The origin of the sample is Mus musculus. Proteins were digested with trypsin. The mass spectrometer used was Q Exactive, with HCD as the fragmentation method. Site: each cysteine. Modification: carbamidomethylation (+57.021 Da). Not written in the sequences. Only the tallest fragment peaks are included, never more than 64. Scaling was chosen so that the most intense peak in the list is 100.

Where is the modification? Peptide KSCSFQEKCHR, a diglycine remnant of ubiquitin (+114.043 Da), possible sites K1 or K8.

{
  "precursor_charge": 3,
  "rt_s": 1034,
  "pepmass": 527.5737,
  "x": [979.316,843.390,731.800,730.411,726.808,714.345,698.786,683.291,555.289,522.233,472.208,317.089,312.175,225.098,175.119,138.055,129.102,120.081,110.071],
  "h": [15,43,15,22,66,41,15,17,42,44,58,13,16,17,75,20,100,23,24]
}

The peptide is KSCSFQEK[GG]CHR; the site is K8. K8 fits y(4) at 714.345, y(10)^2+ at 726.808 and y(5) at 843.390; the alternative, K1, fails to.

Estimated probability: 0.99
Assignments: [(110.07, "imm H"), (120.08, "imm F"), (175.12, "y(1)"), (312.18, "y(2)"), (472.21, "y(3)"), (683.29, "y(9)^2+"), (714.35, "y(4)"), (726.81, "y(10)^2+"), (843.39, "y(5)")]